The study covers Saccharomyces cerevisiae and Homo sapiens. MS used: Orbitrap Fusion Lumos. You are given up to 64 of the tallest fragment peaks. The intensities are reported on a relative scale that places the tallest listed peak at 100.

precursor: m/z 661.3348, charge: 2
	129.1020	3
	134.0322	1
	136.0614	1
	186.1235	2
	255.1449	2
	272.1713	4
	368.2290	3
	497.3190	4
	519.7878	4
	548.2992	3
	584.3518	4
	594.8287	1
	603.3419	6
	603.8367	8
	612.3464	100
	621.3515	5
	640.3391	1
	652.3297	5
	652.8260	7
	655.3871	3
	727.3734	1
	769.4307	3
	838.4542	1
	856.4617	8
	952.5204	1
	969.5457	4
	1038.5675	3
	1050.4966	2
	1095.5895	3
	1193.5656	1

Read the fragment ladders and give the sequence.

The neutral mass is 1320.655 Da for the 2+ precursor at m/z 661.3348.

In the y series, reading runs from the C-terminus and begins at water plus a proton (19.018):
y2 272.1713: +253.1535 = a mass that would fit P + R
y4 497.3190: +225.1477 = a mass that would fit K + P
y5 584.3518: +87.0328 = S
y6 655.3871: +71.0353 = A
y7 769.4307: +114.0436 = N
y8 856.4617: +87.0310 = S
y9 969.5457: +113.0840 = L/I
y ion 1193.5656: +224.0199 = a gap, left open
MH+ - last y ion: 128.10 = K

Take a proton (1.007) as the start and read the b series from the N-terminus:
b2 186.1235: +185.1162 = a mass that would fit G + K
b ion 1050.4966: +864.3731 = a gap, left open
What remains between the final b ion and the whole peptide (MH+, less water)? 253.16 = a mass that would fit P + R

Across the two ladders, b 186.1235 to the complement of y 1193.5656: 57.02 = G
Across the two ladders, b 186.1235 to the complement of y 969.5457: 167.00 = S(+79.97)

Result: KGS[Phospho]LSNAS(225.1477 Da)(253.1535 Da), incomplete where a mass is shown. Each L may be isoleucine.

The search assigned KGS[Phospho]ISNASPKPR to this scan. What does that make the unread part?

225.1477 Da is PK, whose residues add up to 225.148.
253.1535 Da is PR, whose residues add up to 253.154.
Total: 1320.655 Da calculated, 1320.655 Da from the precursor.

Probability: 0.99
Fragment annotation:
186.1235: b2
255.1449: b3-H3PO4
272.1713: y2
368.2290: b4-H3PO4
497.3190: y4
519.7878: y10-H3PO4 2+
548.2992: y11-H3PO4 2+
584.3518: y5
612.3464: p-H3PO4 2+
640.3391: b7-H3PO4
652.3297: p-H2O 2+
652.8260: p-NH3 2+
655.3871: y6
727.3734: b8-H3PO4
769.4307: y7
838.4542: y8-H2O
856.4617: y8
952.5204: b10-H3PO4
969.5457: y9
1038.5675: y10-H3PO4
1050.4966: b10
1095.5895: y11-H3PO4
1193.5656: y11